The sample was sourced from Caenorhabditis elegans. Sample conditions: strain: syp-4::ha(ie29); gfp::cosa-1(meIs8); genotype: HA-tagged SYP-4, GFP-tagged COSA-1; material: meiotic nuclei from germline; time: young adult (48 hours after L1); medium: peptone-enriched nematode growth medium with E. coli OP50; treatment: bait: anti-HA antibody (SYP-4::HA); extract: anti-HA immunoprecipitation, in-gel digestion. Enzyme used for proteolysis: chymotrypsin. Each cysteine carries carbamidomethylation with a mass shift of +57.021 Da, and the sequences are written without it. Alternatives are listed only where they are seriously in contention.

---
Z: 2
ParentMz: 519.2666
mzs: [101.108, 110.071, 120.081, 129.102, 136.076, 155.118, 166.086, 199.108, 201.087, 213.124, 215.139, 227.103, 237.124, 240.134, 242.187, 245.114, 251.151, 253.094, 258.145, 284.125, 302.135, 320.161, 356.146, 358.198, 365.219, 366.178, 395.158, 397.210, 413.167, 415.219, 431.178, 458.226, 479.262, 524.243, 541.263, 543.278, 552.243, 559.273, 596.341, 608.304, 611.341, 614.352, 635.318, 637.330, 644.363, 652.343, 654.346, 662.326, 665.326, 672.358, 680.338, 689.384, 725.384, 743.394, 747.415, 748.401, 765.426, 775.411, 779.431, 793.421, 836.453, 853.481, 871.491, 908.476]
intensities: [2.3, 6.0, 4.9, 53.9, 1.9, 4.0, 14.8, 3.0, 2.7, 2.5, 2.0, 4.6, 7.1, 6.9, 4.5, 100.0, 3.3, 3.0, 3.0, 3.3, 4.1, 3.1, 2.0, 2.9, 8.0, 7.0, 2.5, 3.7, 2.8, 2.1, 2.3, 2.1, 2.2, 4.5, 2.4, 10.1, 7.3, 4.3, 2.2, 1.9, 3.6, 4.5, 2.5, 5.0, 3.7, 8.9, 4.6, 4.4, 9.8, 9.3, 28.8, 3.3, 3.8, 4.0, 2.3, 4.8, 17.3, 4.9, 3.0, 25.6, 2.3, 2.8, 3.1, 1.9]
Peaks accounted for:
  245.114 y2
  358.198 y3
  543.278 b5
  680.338 b6
  793.421 b7
  397.210 b7++
  227.103 y2-H2O
  662.326 b6-H2O
  775.411 b7-H2O
  101.108 a1
  652.343 a6
  765.426 a7
  251.151 HL internal
  253.094 DH internal
  366.178 LDH internal
  479.262 LDHL internal
  110.071 imm H
Peptide: KGELDHLPE, 60%
Neutral mass: 1036.519 Da